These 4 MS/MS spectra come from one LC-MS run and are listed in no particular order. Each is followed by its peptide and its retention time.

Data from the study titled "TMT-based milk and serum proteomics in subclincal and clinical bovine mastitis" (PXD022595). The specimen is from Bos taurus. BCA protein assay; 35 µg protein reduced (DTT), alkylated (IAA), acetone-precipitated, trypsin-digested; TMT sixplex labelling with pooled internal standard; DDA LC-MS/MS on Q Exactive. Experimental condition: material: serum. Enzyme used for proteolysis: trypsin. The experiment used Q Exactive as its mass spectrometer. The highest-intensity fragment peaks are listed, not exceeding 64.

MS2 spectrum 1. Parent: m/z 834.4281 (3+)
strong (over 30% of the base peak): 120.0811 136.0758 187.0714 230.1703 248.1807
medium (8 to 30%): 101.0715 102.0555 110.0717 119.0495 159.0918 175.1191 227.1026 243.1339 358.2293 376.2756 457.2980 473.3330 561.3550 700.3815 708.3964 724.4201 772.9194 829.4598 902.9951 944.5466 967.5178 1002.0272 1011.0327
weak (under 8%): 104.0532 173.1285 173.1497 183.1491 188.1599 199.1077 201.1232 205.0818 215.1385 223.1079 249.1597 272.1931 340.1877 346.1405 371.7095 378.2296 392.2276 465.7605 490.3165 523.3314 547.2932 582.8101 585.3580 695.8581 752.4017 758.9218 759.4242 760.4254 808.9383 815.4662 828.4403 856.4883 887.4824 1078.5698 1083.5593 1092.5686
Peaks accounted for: {"136.0758": "Imm-Y", "230.1703": "tag ion", "120.0811": "Imm-F", "187.0714": "y2-18", "772.9194": "b9^2", "829.4598": "b10^2", "1002.0272": "b13-18^2", "358.2293": "b1", "967.5178": "b12^2", "1011.0327": "b13^2", "700.3815": "b4", "902.9951": "b11^2", "102.0555": "Imm-E", "101.0715": "Imm-Q", "243.1339": "internal-EL", "457.2980": "b2", "708.3964": "b8^2", "585.3580": "b3", "215.1385": "internal-EL-28", "205.0818": "y2", "1092.5686": "b14^2", "1083.5593": "b14-18^2", "828.4403": "b5"}
Leading candidate: [TMT6plex]-QVQDQTEK[TMT6plex]ELFESYIEG
Chance of being right: 99%
Retention time: 94.4 min

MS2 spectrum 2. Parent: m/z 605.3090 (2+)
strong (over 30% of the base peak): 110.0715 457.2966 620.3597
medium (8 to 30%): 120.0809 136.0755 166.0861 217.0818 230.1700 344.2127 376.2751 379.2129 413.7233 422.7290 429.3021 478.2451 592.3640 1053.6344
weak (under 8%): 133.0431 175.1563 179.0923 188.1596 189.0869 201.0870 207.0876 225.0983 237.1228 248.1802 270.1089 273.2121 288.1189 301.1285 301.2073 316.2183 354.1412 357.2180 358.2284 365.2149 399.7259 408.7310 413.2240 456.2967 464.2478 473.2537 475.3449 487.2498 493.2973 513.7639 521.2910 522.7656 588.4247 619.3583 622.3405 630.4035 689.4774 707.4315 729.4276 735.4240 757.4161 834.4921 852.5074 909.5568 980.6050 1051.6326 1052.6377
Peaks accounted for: {"110.0715": "Imm-H", "620.3597": "b3", "457.2966": "b2", "230.1700": "tag ion", "379.2129": "b4^2", "413.7233": "b5-18^2", "136.0755": "Imm-Y", "422.7290": "b5^2", "344.2127": "b1", "429.3021": "a2", "217.0818": "internal-SE", "166.0861": "y1", "592.3640": "a3", "120.0809": "Imm-F", "478.2451": "b6-18^2", "487.2498": "b6^2", "237.1228": "y2", "225.0983": "internal-HS", "189.0869": "internal-SE-28", "207.0876": "internal-HS-18", "757.4161": "b4", "522.7656": "b7^2", "288.1189": "internal-SEA", "729.4276": "a4", "513.7639": "b7-18^2", "301.1285": "internal-YH", "354.1412": "internal-HSE", "316.2183": "a1", "270.1089": "internal-SEA-18", "201.0870": "internal-EA"}
Leading candidate: [TMT6plex]-NLYHSEAF
Chance of being right: 98%
Retention time: 64.9 min

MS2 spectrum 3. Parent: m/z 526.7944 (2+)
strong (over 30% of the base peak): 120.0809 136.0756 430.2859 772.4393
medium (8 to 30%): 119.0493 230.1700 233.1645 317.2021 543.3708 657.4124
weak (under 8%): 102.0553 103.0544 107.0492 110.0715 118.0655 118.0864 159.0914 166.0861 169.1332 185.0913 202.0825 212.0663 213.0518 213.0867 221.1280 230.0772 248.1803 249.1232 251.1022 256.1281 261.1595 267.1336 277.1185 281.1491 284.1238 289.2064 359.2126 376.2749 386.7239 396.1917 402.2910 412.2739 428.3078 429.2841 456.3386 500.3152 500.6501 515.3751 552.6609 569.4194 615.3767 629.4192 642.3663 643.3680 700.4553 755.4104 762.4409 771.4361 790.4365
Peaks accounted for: {"136.0756": "Imm-Y", "772.4393": "b5", "430.2859": "b2", "543.3708": "b3", "317.2021": "b1", "230.1700": "tag ion", "657.4124": "b4", "402.2910": "a2", "118.0864": "y1", "230.0772": "internal-ND", "281.1491": "y2", "515.3751": "a3", "755.4104": "b5-17", "289.2064": "a1", "412.2739": "b2-18", "202.0825": "internal-ND-28", "629.4192": "a4"}
Leading candidate: [TMT6plex]-SLINDYV
Chance of being right: 98%
Retention time: 89.3 min

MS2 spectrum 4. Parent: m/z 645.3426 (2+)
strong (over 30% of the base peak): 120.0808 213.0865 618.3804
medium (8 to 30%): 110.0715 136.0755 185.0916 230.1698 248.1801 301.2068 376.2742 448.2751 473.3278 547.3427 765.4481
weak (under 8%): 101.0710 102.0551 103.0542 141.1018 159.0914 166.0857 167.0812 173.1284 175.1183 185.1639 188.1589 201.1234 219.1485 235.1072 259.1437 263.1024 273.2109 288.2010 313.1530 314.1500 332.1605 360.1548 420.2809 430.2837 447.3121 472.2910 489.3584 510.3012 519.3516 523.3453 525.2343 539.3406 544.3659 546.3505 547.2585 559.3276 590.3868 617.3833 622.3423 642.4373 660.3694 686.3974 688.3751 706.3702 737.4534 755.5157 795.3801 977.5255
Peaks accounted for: {"120.0808": "Imm-F", "618.3804": "b4", "213.0865": "internal-PD", "547.3427": "b3", "448.2751": "b2", "230.1698": "tag ion", "765.4481": "b5", "301.2068": "b1", "185.0916": "internal-PD-28", "977.5255": "b7", "360.1548": "internal-FPD", "313.1530": "y2", "166.0857": "y1", "235.1072": "internal-DF-28", "519.3516": "a3", "737.4534": "a5", "420.2809": "a2", "273.2109": "a1", "590.3868": "a4", "525.2343": "y4", "263.1024": "internal-DF"}
Leading candidate: [TMT6plex]-AFVAFPDFF
Chance of being right: 99%
Retention time: 125.5 min